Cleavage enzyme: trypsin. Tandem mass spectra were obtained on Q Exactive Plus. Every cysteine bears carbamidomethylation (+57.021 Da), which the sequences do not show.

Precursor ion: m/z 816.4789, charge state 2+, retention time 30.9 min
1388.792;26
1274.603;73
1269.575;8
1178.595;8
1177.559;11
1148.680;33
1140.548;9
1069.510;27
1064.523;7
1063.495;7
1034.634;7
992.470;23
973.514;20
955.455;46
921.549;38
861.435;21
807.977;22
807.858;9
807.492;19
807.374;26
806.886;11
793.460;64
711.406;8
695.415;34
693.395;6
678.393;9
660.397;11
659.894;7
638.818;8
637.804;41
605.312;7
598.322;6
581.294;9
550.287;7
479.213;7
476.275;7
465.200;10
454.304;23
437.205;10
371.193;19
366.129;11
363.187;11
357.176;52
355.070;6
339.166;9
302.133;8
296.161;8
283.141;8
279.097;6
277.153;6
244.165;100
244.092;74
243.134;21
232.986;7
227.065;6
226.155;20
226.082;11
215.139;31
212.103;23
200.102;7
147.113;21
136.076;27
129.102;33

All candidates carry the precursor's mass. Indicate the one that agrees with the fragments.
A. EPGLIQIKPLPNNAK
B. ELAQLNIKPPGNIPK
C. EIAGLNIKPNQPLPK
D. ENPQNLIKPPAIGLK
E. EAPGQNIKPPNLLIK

Option C. The b and y ion matches total 1 for A, 6 for B, 14 for C, 2 for D and 1 for E.

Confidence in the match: 99%
Fragment matches: 147.113 (y1 +K), 244.165 (y2 +P), 454.304 (y4 +PL), 793.460 (y7 +PNQ), 921.549 (y8 +K), 1034.634 (y9 +I), 1148.680 (y10 +N), 659.894 (y12^2 +GL), 695.415 (y13^2 +A), 243.134 (b2 +EI), 371.193 (b4 +AG), 598.322 (b6 +LN), 711.406 (b7 +I), 1388.792 (b13), 129.102 (y1-18), 226.155 (y2-18), 296.161 (b3-18), 581.294 (b6-17), 693.395 (b7-18), 215.139 (a2), 660.397 (y12^2 13C)
Probably mixed in: QDLPNAMNAAEITDK (2+), giving 244.092 (b2), 357.176 (b3), 363.187 (y3), 476.275 (y4), 605.312 (y5), 861.435 (y8), 992.470 (y9), 1177.559 (y11), 1274.603 (y12)